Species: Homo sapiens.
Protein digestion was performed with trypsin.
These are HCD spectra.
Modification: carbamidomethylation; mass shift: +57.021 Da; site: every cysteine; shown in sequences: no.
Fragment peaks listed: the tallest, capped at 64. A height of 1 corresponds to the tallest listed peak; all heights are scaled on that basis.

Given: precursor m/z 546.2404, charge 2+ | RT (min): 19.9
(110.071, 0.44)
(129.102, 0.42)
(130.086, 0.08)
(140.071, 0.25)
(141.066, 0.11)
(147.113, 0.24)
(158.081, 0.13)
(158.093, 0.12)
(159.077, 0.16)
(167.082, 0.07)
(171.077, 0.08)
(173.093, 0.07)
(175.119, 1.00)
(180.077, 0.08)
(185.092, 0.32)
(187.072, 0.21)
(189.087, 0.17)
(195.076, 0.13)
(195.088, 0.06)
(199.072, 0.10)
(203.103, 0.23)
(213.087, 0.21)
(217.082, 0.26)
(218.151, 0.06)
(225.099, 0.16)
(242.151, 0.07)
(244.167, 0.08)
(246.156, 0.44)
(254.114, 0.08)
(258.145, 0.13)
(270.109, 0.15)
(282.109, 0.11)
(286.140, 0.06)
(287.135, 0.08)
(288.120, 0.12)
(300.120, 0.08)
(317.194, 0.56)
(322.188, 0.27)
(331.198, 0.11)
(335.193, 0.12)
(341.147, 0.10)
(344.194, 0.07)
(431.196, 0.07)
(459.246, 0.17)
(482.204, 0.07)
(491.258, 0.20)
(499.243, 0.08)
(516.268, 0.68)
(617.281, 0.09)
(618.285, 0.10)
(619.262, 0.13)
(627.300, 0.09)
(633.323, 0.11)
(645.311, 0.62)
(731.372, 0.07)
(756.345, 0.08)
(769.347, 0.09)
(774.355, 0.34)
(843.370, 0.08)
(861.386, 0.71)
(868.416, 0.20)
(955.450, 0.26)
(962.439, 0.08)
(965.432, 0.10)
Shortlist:
  ETSEEGHFR | almost certain, 99%
Modified residues: none
Chemical formula: C45H66N14O18
Monoisotopic mass: 1090.4680 Da
Cleavages seen: 8 of 8
Source protein: Contactin-associated protein-like 5 (CNTNAP5, Q8WYK1)
Species: Homo sapiens
Residues whose order the peaks leave open: none
Explained peaks:
  110.07 imm. H
  158.09 y1-NH3
  159.08 internal EG-CO
  171.08 internal TS-H2O
  175.12 y1
  187.07 internal EG
  189.09 internal TS
  195.09 internal GH
  199.07 internal SE-H2O
  203.10 a2
  213.09 b2-H2O
  217.08 internal SE
  300.12 b3-H2O
  322.19 y2
  431.20 y7++
  459.25 y3
  499.24 y4-NH3
  516.27 y4
  627.30 y5-H2O
  645.31 y5
  756.35 y6-H2O
  774.36 y6
  843.37 y7-H2O
  861.39 y7
  962.44 y8